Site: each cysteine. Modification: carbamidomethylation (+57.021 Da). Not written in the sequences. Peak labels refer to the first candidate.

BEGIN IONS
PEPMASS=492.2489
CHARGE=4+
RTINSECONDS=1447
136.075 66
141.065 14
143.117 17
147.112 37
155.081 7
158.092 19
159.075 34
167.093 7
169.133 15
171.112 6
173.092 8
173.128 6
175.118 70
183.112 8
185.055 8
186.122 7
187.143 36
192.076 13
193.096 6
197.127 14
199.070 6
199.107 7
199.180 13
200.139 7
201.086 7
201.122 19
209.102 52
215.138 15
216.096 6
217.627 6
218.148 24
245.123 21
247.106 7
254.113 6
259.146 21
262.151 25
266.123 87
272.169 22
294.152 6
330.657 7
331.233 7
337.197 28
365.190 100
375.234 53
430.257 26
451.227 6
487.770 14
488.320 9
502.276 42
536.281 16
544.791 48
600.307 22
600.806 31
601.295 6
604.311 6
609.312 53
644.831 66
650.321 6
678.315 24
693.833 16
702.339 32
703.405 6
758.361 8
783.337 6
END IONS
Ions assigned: y1 175.118; y2 262.151; y3 375.234; y4 488.320; y6 703.405; y7++ 430.257; y8++ 487.770; y9++ 544.791; y10++ 609.312; y11++ 644.831; y12++ 702.339; b2 209.102; b3 266.123; b4 365.190; b7 678.315; y1-NH3 158.092; y2-NH3 245.123; y9-NH3++ 536.281; y10-H2O++ 600.307; y12-NH3++ 693.833; b7-H2O++ 330.657; a4 337.197; a7 650.321; internal VP-CO 169.133; internal PT-CO 171.112; internal AE-CO 173.092; internal LS-CO 173.128; internal LS-H2O 183.112; internal TL-CO 187.143; internal VP 197.127; internal PT 199.107; internal AE 201.086; internal LS 201.122; internal TL 215.138; internal NT 216.096; internal HGV 294.152; y10-H2O++ isotope 600.806
First choice: AHGVPTDAENDRNTLLSR
Certainty: 0.99
Mods: none
Explained intensity: 71%
Bond coverage: 14 of 17
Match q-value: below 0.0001
Species: Phaeodactylum tricornutum

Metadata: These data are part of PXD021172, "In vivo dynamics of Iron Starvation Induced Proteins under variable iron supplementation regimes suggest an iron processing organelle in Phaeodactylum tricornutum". Species of origin: Phaeodactylum tricornutum. Recorded for this sample: material: cells. Digestion protease: trypsin. Recorded on Q Exactive Plus.